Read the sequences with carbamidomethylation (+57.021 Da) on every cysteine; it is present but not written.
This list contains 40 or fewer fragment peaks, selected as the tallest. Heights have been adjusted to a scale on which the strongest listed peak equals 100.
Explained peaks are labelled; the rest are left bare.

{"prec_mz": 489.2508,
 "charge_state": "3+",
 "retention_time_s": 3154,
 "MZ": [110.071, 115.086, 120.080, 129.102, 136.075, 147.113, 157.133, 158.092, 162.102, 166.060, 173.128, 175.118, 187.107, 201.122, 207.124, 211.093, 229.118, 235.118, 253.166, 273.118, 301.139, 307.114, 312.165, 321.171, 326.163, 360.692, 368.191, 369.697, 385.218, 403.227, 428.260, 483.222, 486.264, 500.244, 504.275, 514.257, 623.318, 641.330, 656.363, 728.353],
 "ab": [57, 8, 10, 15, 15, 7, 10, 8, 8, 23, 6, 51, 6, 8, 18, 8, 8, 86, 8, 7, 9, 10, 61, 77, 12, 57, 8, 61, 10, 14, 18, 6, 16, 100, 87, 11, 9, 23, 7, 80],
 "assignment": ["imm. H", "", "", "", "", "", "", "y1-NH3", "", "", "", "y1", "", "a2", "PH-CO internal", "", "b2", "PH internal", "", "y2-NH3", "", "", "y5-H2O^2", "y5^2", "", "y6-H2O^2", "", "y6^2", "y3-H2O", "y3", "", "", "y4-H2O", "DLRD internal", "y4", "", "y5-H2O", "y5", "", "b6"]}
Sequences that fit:
1. LDLRDDPHTLDR | near certain, 98%
Mods: none; Error: -1.0 ppm; Explained intensity: 80%; Backbone bonds with an ion: 6 of 11; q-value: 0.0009; From protein: Rho family GTPase (DASC09_042400, A0AAV5QQU8); Location: 118-129; Order not fixed by the main ion series: L1-D2, L3-D6, L10-D11

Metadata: Species of origin: Saccharomycopsis capsularis. The study tests whether the conserved tRNA-Leu(CAG) gene in Saccharomycopsis yeasts leads to leucine translation of CUG codons, which are normally read as serine. This dataset holds proteomics of wild-type S. capsularis grown vegetatively on YPD agar, measured as whole cell lysates or pseudo-fractions. Recorded for this sample: strain: NRRL Y-17639; genotype: wild type; material: cells; medium: YPD agar; time: vegetative growth, 3 days. Enzyme used for proteolysis: trypsin. Instrument = Q Exactive; fragmentation = HCD.